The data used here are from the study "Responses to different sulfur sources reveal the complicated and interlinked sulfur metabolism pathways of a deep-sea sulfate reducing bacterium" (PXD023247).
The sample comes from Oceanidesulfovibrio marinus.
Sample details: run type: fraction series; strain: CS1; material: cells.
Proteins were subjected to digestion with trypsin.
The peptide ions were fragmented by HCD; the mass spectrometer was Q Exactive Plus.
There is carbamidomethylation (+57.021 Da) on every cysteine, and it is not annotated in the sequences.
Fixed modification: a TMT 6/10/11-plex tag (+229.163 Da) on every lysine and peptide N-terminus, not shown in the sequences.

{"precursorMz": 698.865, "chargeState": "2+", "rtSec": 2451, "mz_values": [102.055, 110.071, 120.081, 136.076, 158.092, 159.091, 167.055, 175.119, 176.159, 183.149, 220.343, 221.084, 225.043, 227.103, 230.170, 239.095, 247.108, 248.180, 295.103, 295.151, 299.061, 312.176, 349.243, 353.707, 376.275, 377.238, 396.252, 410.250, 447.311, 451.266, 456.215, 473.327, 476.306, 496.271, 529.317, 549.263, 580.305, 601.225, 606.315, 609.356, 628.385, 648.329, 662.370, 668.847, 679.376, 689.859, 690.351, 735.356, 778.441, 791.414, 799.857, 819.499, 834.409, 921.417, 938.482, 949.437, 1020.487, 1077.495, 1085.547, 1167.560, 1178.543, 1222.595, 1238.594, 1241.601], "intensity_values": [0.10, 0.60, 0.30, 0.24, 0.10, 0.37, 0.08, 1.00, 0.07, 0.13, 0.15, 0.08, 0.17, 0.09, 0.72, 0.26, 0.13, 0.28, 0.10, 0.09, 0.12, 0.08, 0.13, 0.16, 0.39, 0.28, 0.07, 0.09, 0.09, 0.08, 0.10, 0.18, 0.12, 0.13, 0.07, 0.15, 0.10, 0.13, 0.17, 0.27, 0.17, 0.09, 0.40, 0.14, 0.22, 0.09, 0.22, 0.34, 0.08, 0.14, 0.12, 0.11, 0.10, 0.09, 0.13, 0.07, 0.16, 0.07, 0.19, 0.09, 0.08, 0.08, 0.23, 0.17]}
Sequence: FVADEFFHR
How sure: high, 99%
Other contenders: nothing close
Modifications: only the fixed ones
Calculated monoisotopic mass: 1395.7138 Da
Bonds covered: 7 of 8
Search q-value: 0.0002
Protein: NADPH-dependent glutamate synthase (gltA, A0ABX6NG49)
Observed mass: 1395.715 Da
Peak assignments:
  175.119 y1
  312.176 y2
  606.315 y4
  735.356 y5
  921.417 y7
  1020.487 y8
  377.238 b1
  476.306 b2
  662.370 b4
  791.414 b5
  938.482 b6
  1085.547 b7
  158.092 y1-NH3
  295.151 y2-NH3
  349.243 a1
  689.859 p-H2O²⁺
  690.351 p-NH3²⁺
  102.055 imm(E)
  110.071 imm(H)
  120.081 imm(F)
  230.170 cleaved tag